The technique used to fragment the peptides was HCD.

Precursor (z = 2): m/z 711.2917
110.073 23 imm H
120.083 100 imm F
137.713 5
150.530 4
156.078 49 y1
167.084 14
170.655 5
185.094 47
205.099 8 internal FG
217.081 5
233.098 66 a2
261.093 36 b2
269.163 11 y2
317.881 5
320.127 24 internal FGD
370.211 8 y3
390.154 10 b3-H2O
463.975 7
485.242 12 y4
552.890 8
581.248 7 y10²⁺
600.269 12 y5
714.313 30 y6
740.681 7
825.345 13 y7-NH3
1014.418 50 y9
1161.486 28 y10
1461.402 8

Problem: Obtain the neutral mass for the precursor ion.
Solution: With 1.00728 as the proton mass, (m/z − 1.00728) × 2 = 1420.569 Da.

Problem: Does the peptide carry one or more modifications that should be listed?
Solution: No modification to report.

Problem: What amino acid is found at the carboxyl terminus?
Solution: Histidine (H)

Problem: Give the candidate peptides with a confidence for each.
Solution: EMFGDQNDDTLH
Estimated confidence: very strong